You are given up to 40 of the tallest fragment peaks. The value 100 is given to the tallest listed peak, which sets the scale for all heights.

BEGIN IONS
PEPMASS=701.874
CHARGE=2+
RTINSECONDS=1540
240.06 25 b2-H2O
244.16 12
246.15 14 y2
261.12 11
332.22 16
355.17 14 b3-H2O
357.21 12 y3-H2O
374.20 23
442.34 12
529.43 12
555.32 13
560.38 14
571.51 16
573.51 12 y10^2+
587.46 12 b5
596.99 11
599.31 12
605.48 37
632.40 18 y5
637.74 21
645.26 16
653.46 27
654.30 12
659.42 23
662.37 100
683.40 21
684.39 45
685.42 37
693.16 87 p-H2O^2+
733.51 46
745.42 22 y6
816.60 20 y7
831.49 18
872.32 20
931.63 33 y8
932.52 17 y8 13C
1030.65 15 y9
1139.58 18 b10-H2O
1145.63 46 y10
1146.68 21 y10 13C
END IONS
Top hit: EKDVDALKEEVK
Confidence: almost certain
Modifications: none
Chemical formula: C60H103N15O23
Intensity explained: 40%
Bond coverage: 7 of 11
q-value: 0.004
Order not shown by the fragments: E1-K2, K8-E10, V11-K12

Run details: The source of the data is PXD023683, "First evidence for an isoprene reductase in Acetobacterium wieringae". The digest was prepared with trypsin. MS instrument: Orbitrap Fusion Lumos | fragmentation: HCD. Expect fragment mass errors of up to 0.5 m/z.